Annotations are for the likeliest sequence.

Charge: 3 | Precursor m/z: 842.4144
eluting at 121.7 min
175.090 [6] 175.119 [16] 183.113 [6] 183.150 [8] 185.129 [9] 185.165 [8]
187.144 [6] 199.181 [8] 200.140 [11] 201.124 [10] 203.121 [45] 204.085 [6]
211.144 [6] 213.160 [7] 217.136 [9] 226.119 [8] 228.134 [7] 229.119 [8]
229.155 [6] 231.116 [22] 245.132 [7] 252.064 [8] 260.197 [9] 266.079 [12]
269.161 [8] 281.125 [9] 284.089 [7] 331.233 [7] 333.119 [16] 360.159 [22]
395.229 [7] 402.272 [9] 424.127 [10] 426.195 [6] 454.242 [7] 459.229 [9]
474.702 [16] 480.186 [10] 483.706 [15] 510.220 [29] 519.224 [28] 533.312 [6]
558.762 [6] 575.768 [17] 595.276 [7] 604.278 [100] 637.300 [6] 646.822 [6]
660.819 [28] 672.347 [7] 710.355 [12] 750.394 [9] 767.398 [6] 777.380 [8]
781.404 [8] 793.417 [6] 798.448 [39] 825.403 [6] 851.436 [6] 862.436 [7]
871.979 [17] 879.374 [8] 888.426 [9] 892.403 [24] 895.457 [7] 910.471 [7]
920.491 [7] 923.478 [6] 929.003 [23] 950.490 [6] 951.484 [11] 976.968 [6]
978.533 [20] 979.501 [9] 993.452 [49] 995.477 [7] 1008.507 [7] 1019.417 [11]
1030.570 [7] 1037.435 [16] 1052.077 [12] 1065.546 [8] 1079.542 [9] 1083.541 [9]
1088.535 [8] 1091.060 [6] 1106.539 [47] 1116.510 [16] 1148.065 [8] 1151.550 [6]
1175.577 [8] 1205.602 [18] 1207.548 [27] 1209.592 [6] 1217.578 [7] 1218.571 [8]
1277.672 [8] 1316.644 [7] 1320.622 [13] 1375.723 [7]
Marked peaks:
260.197,y2 +IK
331.233,y3 +A
402.272,y4 +A
533.312,y5 +M
777.380,y7 +DE
892.403,y8 +D
993.452,y9 +T
1106.539,y10 +L
1205.602,y11 +V
1375.723,y13 +GL
879.374,b7
483.706,b8^2 +S
1037.435,b9 +A
519.224,b9^2
575.768,b10^2 +L
1207.548,b11 +G
604.278,b11^2
1320.622,b12 +L
660.819,b12^2
710.355,b13^2 +V
1088.535,y10-H2O
474.702,b8-H2O^2
510.220,b9-H2O^2
595.276,b11-H2O^2
185.129,int(AL)
185.165,int(LV-CO)
213.160,int(LV)
Candidate sequences: {"DHLHDNFSALGLVLTDDEMAAIK": "99%"}
Mods: none
Formula: C110H173N29O37S
Mass error: -2.1 ppm
Share of listed intensity explained: 43%
Observed mass: 2524.221 Da
Stretches of unproven order: D1-F7, D17-E18, I22-K23

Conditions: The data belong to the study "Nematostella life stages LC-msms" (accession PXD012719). Material from Nematostella vectensis was analysed. The peptides result from digestion with trypsin. Instrument: Q Exactive; fragmentation: HCD.